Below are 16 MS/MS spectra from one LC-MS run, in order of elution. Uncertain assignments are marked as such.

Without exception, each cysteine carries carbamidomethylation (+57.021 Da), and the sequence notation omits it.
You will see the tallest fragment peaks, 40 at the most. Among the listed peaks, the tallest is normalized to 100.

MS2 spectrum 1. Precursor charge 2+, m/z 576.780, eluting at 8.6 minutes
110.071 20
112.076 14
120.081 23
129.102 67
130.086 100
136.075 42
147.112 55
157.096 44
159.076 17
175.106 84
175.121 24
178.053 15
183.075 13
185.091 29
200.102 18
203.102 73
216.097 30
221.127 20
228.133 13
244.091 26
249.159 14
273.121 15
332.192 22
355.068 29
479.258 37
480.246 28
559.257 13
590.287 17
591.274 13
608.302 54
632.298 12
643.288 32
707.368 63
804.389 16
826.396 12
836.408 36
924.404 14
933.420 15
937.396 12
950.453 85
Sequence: TTNEVQ(deam)FGQK, very likely, 95%
Molecular formula: C49H77N13O19
Monoisotopic mass: 1151.5459 Da
Neutral mass: 1151.545 Da
Identified fragments:
- imm. F, 120.081
- y1-H2O, 129.102
- y1-NH3, 130.086
- y1, 147.112
- a2, 175.106
- b2-H2O, 185.091
- b2, 203.102
- internal TN, 216.097
- internal NE, 244.091
- y3, 332.192
- y4, 479.258
- y5-NH3, 591.274
- y5, 608.302
- y6, 707.368
- y7, 836.408
- y8-NH3, 933.420
- y8, 950.453

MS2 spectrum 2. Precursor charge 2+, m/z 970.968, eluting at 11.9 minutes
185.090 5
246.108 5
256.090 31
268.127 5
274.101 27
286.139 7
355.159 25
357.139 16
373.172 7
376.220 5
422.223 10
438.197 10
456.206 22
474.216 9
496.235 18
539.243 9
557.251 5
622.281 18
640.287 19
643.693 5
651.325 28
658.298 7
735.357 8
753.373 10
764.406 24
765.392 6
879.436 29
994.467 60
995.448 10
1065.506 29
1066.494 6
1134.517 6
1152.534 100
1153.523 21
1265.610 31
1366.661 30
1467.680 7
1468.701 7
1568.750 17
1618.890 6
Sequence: DGTVTTTISAN(deam)DITQSSTK, near certain, 98%
Molecular formula: C78H133N21O36
Monoisotopic mass: 1939.9222 Da
Neutral mass: 1939.921 Da
Identified fragments:
- a3, 246.108
- b3-H2O, 256.090
- b3, 274.101
- b4-H2O, 355.159
- b4, 373.172
- y4, 422.223
- b5-H2O, 456.206
- b5, 474.216
- b6-H2O, 557.251
- y6, 651.325
- b7-H2O, 658.298
- y7, 764.406
- y8, 879.436
- y9, 994.467
- y10, 1065.506
- y11-H2O, 1134.517
- y11, 1152.534
- y12, 1265.610
- y13, 1366.661
- y14, 1467.680
- y15, 1568.750

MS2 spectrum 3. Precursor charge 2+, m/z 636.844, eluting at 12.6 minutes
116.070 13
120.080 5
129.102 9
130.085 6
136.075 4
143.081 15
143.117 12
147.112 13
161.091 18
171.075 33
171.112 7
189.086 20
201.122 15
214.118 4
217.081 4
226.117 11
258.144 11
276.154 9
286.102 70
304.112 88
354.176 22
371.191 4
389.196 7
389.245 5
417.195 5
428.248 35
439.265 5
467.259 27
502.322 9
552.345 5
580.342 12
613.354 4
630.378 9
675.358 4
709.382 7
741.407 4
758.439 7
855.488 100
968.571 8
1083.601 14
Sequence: STDLPQQLIEK as its M+1 isotope, near certain, 99%
Molecular formula: C55H94N14O20
Monoisotopic mass: 1270.6769 Da
Neutral mass: 1271.673 Da (M+1 peak)
Identified fragments:
- y1-H2O, 129.102
- y1-NH3, 130.085
- y1, 147.112
- a2, 161.091
- b2-H2O, 171.075
- b2, 189.086
- internal TD, 217.081
- internal PQ, 226.117
- y2-H2O, 258.144
- y2, 276.154
- b3-H2O, 286.102
- b3, 304.112
- internal PQQ, 354.176
- b4, 417.195
- y7 2+, 428.248
- internal LPQQ, 467.259
- y4, 502.322
- internal PQQLI, 580.342
- y5-NH3, 613.354
- y5, 630.378
- internal PQQLIE, 709.382
- y6-NH3, 741.407
- y6, 758.439
- y7, 855.488
- y8, 968.571
- y9, 1083.601

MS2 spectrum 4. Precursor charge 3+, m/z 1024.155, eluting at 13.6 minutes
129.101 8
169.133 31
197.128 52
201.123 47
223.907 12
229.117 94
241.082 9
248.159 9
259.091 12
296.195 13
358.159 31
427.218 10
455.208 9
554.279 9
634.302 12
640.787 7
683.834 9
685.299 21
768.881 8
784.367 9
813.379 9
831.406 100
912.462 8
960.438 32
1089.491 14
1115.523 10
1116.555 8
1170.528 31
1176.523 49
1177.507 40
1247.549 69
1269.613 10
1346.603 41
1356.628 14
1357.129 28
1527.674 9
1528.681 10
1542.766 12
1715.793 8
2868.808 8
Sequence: VEEPVTEEEKVEEPVVASEEPVEEETK as its M+1 isotope, near certain, 99%
Molecular formula: C131H209N29O55
Monoisotopic mass: 3068.4449 Da
Neutral mass: 3069.443 Da (M+1 peak)
Identified fragments:
- y1-H2O, 129.101
- internal PV-CO, 169.133
- internal PV, 197.128
- a2, 201.123
- b2, 229.117
- internal EE-H2O, 241.082
- y2, 248.159
- internal EE, 259.091
- internal PVV, 296.195
- b3, 358.159
- a4, 427.218
- b4, 455.208
- b5, 554.279
- internal PVTEEE, 685.299
- b7, 784.367
- y7, 831.406
- y8, 960.438
- y9, 1089.491
- y10, 1176.523
- y11, 1247.549
- b11, 1269.613
- y24 2+, 1356.628
- y24 2+ isotope, 1357.129
- y14, 1542.766

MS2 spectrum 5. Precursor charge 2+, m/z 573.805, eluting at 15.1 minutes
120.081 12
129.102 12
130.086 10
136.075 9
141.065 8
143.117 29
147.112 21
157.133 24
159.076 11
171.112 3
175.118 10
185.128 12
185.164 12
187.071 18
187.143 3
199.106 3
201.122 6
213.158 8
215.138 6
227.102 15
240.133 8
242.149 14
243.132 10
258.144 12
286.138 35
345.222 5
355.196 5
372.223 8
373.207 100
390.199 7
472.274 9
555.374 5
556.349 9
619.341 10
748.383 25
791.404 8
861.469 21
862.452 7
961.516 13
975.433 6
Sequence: ADVLEFVPQ(deam)K, near certain, 98%
Molecular formula: C53H83N11O17
Monoisotopic mass: 1145.5968 Da
Neutral mass: 1145.595 Da
Identified fragments:
- imm. F, 120.081
- y1-H2O, 129.102
- y1-NH3, 130.086
- y1, 147.112
- a2, 159.076
- internal VL-CO, 185.164
- b2, 187.071
- internal PQ(deam)-CO, 199.106
- internal VL, 213.158
- internal LE-CO, 215.138
- internal PQ(deam), 227.102
- internal LE, 243.132
- a3, 258.144
- b3, 286.138
- y3-H2O, 355.196
- y3, 373.207
- internal LEF, 390.199
- y4, 472.274
- y5, 619.341
- y6, 748.383
- y7, 861.469

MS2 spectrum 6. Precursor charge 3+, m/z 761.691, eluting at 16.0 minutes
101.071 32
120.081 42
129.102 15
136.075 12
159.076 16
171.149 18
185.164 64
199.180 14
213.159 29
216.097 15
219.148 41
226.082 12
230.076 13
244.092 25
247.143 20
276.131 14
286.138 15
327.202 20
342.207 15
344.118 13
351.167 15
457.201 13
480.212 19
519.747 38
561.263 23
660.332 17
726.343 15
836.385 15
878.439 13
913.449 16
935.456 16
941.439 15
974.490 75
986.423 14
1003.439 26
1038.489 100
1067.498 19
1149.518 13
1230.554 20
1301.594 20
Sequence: VFQDAVDNNLQ(deam)PSQFVEGM(ox)K, toss-up, 45% / VFQDAVDNN(deam)LQPSQFVEGM(ox)K, long shot, 20% / VFQDAVDN(deam)NLQPSQFVEGM(ox)K, long shot, 20% / other, long shot, 15%
Neutral mass: 2282.051 Da
Identified fragments, assuming the first:
- imm. Q, 101.071
- imm. F, 120.081
- y1-H2O, 129.102
- internal SQ, 216.097
- a2, 219.148
- internal DN, 230.076
- internal QD, 244.092
- b2, 247.143
- internal FQ, 276.131
- internal DAV, 286.138
- internal DNN, 344.118
- y3, 351.167
- internal DNNL, 457.201
- y4, 480.212
- y9 2+, 519.747
- b5, 561.263
- b6, 660.332
- y6, 726.343
- y7-H2O, 836.385
- y8, 941.439
- y9-CH4SO, 974.490
- b9-NH3, 986.423
- b9, 1003.439
- y9, 1038.489
- y10-H2O, 1149.518

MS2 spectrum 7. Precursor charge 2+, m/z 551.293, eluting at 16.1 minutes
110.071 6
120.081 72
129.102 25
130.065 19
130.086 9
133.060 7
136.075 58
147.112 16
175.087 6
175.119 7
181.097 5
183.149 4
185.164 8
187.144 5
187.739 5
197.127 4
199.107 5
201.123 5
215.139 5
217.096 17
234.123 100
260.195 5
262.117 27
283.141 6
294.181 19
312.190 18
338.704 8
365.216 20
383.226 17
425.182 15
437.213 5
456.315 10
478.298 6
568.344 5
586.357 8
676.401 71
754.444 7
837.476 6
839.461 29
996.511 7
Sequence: NFYPTLAFK as its M+1 isotope, near certain, 99%
Molecular formula: C55H77N11O13
Monoisotopic mass: 1099.5702 Da
Neutral mass: 1100.571 Da (M+1 peak)
Identified fragments:
- imm. F, 120.081
- y1-H2O, 129.102
- y1-NH3, 130.086
- imm. Y, 136.075
- y1, 147.112
- internal PT-H2O, 181.097
- internal TL-CO, 187.144
- internal TL-H2O, 197.127
- internal PT, 199.107
- internal TL, 215.139
- a2, 234.123
- b2, 262.117
- y2, 294.181
- internal PTL, 312.190
- y6 2+, 338.704
- y3, 365.216
- internal PTLA, 383.226
- b3, 425.182
- y4, 478.298
- y6, 676.401
- y7, 839.461

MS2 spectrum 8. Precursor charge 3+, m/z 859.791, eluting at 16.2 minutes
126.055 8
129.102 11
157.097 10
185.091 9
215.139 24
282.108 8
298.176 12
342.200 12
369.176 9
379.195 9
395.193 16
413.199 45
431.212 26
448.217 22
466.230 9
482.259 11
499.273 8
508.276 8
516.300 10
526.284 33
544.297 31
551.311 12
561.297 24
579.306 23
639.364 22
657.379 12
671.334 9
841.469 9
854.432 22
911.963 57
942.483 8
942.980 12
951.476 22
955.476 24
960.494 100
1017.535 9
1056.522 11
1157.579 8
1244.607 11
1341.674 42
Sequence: LDTTILPPPSSLPSTTTTTTTTTTK as its M+1 isotope, very likely, 90%
Molecular formula: C111H190N26O43
Monoisotopic mass: 2575.3480 Da
Neutral mass: 2576.351 Da (M+1 peak)
Identified fragments:
- y1-H2O, 129.102
- internal PS-CO, 157.097
- internal PS, 185.091
- internal TI, 215.139
- internal SLP, 298.176
- internal PPSS, 369.176
- internal PPPS, 379.195
- b4-H2O, 413.199
- b4, 431.212
- internal PPPSS, 466.230
- internal PPSSL, 482.259
- a5, 516.300
- b5-H2O, 526.284
- b5, 544.297
- y5, 551.311
- y11 2+, 579.306
- b6-H2O, 639.364
- b6, 657.379
- y13 2+, 671.334
- y8, 854.432
- y18 2+, 911.963
- y19-H2O 2+, 951.476
- y9, 955.476
- y19 2+, 960.494
- y10, 1056.522
- y11, 1157.579
- y12, 1244.607
- y13, 1341.674

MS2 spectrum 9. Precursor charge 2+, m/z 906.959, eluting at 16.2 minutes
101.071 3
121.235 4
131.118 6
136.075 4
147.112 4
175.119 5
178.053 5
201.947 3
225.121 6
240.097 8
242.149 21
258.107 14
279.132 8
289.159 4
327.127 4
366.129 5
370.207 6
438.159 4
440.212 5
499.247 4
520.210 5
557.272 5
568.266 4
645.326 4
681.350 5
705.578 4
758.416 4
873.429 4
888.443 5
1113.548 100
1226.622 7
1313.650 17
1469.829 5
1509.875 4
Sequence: LQQESLPEEIENLNR as its M+1 isotope, near certain, 99%
Molecular formula: C76H126N22O29
Monoisotopic mass: 1810.9061 Da
Neutral mass: 1811.903 Da (M+1 peak)
Identified fragments:
- imm. Q, 101.071
- y1, 175.119
- b2-NH3, 225.121
- internal QE-H2O, 240.097
- b2, 242.149
- internal QE, 258.107
- y2, 289.159
- b3, 370.207
- b4, 499.247
- y9 2+, 557.272
- b5-H2O, 568.266
- y5, 645.326
- b6-H2O, 681.350
- y6, 758.416
- y9, 1113.548
- y10, 1226.622
- y11, 1313.650

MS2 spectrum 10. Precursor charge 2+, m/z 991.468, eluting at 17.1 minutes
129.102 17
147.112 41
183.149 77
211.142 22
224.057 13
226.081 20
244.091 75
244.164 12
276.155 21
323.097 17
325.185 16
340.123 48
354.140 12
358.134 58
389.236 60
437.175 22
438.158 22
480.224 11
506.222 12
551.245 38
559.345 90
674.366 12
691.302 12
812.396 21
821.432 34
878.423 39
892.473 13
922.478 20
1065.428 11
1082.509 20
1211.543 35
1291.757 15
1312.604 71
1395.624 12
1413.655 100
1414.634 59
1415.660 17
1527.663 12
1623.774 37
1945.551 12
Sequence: ENNPITTECTFDGILEK as its M+1 isotope, near certain, 99%
Molecular formula: C84H133N21O32S
Monoisotopic mass: 1979.9146 Da
Neutral mass: 1980.921 Da (M+1 peak)
Identified fragments:
- y1-H2O, 129.102
- y1, 147.112
- internal PI-CO, 183.149
- internal PI, 211.142
- b2-H2O, 226.081
- b2, 244.091
- y2, 276.155
- internal NPI, 325.185
- b3-H2O, 340.123
- b3, 358.134
- y3, 389.236
- b4-H2O, 437.175
- b4-NH3, 438.158
- b5-NH3, 551.245
- y5, 559.345
- y6, 674.366
- y14 2+, 812.396
- y7, 821.432
- y8, 922.478
- y9, 1082.509
- y10, 1211.543
- y11, 1312.604
- y12-H2O, 1395.624
- y12, 1413.655
- y14, 1623.774

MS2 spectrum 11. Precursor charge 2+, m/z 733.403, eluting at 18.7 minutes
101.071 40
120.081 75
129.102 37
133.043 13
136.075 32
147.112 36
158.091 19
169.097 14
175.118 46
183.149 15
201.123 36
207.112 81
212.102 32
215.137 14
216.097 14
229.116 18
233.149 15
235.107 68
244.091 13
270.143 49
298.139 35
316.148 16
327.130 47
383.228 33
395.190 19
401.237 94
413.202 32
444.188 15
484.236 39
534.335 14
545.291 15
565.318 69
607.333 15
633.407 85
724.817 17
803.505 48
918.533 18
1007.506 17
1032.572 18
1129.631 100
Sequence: SFTPNDGIVVFIR as its M+1 isotope, very likely, 90%
Molecular formula: C68H105N17O19
Monoisotopic mass: 1463.7773 Da
Neutral mass: 1464.791 Da (M+1 peak)
Identified fragments:
- imm. F, 120.081
- y1-NH3, 158.091
- y1, 175.118
- a2, 207.112
- internal PN, 212.102
- b2, 235.107
- internal PND, 327.130
- y4, 534.335
- y10 2+, 565.318
- y11-NH3 2+, 607.333
- y5, 633.407
- y7, 803.505
- y8, 918.533
- y9, 1032.572
- y10, 1129.631

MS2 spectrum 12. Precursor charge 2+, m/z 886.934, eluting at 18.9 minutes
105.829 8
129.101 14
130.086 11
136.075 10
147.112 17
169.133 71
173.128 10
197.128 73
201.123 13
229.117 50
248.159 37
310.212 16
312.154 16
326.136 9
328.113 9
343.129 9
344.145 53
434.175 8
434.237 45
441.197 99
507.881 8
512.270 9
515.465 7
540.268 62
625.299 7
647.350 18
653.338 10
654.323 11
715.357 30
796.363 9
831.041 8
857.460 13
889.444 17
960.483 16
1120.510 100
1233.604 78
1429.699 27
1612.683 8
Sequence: (fo)-SIDPVICANQGGVWTK, likely, 75% / S(fo)IDPVICANQGGVWTK, long shot, 10%
The fragments leave the site open.
Neutral mass: 1771.853 Da
Identified fragments, assuming the first:
- y1-H2O, 129.101
- y1-NH3, 130.086
- y1, 147.112
- internal PV-CO, 169.133
- internal PV, 197.128
- a2, 201.123
- b2, 229.117
- y2, 248.159
- internal PVI, 310.212
- internal DPV, 312.154
- b3-H2O, 326.136
- b3, 344.145
- y3, 434.237
- b4, 441.197
- a5, 512.270
- b5, 540.268
- y6, 647.350
- b6, 653.338
- y13 2+, 715.357
- y8, 889.444
- y9, 960.483
- y10, 1120.510
- y11, 1233.604
- y13, 1429.699

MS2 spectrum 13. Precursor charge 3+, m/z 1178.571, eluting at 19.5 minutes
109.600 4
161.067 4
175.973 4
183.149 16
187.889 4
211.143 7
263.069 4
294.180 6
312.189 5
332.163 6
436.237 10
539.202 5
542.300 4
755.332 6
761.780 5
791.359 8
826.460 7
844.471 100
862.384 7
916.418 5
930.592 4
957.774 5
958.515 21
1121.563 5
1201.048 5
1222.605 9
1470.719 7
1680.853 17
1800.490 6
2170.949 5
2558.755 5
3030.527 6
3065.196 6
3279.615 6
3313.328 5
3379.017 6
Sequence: ASTGVDM(ox)IYLDNQGNQQPITFTYNPPTITSTK as its M+2 isotope, toss-up, 60% / other, toss-up, 40%
Neutral mass: 3532.691 Da (M+2 peak)
Identified fragments:
- internal PI-CO, 183.149
- internal PI, 211.143
- internal DM(ox), 263.069
- internal PIT-H2O, 294.180
- internal PIT, 312.189
- y4, 436.237
- b8, 791.359
- y8-H2O, 826.460
- y8, 844.471
- y9, 958.515
- y10, 1121.563
- y11, 1222.605
- y13, 1470.719
- y15, 1680.853

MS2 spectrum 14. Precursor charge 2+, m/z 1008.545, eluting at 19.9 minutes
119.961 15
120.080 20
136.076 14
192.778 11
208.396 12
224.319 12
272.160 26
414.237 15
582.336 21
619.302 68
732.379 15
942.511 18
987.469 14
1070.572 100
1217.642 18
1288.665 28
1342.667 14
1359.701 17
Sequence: TGILAAEAAFPQLISQQEK as its M+1 isotope, very likely, 90%
Molecular formula: C90H147N23O29
Monoisotopic mass: 2014.0735 Da
Neutral mass: 2015.075 Da (M+1 peak)
Identified fragments:
- imm. F, 120.080
- b3, 272.160
- y5, 619.302
- y6, 732.379
- y9, 1070.572
- y10, 1217.642
- y11, 1288.665
- y12-NH3, 1342.667
- y12, 1359.701

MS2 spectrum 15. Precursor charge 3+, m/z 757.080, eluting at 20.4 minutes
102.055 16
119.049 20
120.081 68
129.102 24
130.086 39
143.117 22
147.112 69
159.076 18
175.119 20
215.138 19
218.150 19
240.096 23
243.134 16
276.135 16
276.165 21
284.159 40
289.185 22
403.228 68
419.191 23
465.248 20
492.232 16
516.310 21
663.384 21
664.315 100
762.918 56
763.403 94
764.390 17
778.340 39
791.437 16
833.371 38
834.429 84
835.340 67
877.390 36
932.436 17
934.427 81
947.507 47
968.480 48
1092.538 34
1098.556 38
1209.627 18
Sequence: Q(deam)FAAVINPPQAAILAVGTTETR, toss-up, 40% / QFAAVIN(deam)PPQAAILAVGTTETR, long shot, 25% / QFAAVINPPQAAILAVGTTETR as its M+1 isotope, long shot, 10% / other, long shot, 25%
Neutral mass: 2268.218 Da
Identified fragments, assuming the first:
- a1, 102.055
- imm. F, 120.081
- y1, 175.119
- y2, 276.165
- b4, 419.191
- y9-H2O 2+, 465.248
- y6, 664.315
- y15 2+, 762.918
- y7, 763.403
- y8, 834.429
- y9, 947.507
- b12, 1209.627

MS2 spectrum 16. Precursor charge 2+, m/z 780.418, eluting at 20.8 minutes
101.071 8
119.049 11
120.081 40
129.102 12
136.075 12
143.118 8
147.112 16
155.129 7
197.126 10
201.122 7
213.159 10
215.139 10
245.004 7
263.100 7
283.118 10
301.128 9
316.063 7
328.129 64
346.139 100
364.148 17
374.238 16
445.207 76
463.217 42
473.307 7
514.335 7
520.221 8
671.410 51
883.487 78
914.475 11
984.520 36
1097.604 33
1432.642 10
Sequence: (fo)-FSTVLTPDPTVNIK, likely, 80% / FS(fo)TVLTPDPTVNIK, long shot, 5%
The fragments leave the site open.
Neutral mass: 1558.821 Da
Identified fragments, assuming the first:
- imm. F, 120.081
- y1-H2O, 129.102
- y1, 147.112
- internal LT-H2O, 197.126
- internal TV, 201.122
- internal VL, 213.159
- internal LT, 215.139
- b2, 263.100
- b3-H2O, 346.139
- b3, 364.148
- y3, 374.238
- b4-H2O, 445.207
- b4, 463.217
- y4, 473.307
- y6, 671.410
- y8, 883.487
- y9, 984.520
- y10, 1097.604

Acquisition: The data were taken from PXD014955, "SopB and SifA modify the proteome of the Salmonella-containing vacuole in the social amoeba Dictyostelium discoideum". The study's record names Dictyostelium discoideum and Salmonella enterica subsp. enterica serovar Typhimurium str. 14028S. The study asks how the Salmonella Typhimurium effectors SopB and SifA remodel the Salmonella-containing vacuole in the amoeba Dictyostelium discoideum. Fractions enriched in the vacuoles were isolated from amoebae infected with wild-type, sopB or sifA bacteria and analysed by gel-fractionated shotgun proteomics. Vacuole-enriched fractions run on NuPAGE 4-12% gel, each lane cut into 10 slices, reduced, alkylated, in-gel trypsin digestion, C18 desalting; nano-LC (EASY-nLC 1000, 15 cm C18, 30 min gradient) on Q Exactive Plus, DDA top-10 HCD. Sample details: fraction: gel slice 4. enzyme=trypsin. Precursor fragmentation: HCD.